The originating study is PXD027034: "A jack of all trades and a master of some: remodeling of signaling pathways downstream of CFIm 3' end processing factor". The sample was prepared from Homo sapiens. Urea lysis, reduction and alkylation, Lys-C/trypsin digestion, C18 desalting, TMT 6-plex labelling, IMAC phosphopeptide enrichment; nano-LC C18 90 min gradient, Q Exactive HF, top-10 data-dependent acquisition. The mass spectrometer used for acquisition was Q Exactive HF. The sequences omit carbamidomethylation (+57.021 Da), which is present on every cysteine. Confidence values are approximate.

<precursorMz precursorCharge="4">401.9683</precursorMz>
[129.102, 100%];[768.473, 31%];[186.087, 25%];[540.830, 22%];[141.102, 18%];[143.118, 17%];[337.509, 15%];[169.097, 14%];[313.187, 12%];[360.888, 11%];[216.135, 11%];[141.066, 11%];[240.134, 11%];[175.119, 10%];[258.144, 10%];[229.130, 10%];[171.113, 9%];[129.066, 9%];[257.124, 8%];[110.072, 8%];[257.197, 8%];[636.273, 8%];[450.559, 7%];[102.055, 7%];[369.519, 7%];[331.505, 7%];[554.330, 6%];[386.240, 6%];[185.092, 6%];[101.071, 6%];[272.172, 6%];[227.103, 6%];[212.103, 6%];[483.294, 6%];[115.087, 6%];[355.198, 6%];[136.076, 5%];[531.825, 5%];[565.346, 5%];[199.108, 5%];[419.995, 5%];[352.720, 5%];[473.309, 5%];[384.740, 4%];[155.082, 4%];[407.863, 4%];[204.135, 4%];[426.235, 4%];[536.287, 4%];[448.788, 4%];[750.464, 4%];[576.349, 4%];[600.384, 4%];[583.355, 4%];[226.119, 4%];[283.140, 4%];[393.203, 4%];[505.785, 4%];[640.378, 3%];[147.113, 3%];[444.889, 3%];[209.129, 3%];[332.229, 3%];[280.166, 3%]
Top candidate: VAGGAAPSKPAS[Phospho]AKKGK
Estimated probability: 99%
PTMs: phosphorylation on S12
Molecular formula: C66H118N21O23P
Protein: Nucleolar and coiled-body phosphoprotein 1 (NOLC1, Q14978)
Position in protein: 497-513
Order not shown by the fragments: V1-A2, G3-K14
Marked peaks: y1-H2O+ = 129.102; a2+ = 143.118; y1+ = 147.113; b2+ = 171.113; y2+ = 204.135; y3+ = 332.229; y8-H3PO4++ = 384.740; y9-H3PO4++ = 448.788; y11-H3PO4++ = 540.830; y12-H3PO4++ = 576.349; y6-H3PO4+ = 600.384; y14-H3PO4++ = 640.378; y8-H3PO4+ = 768.473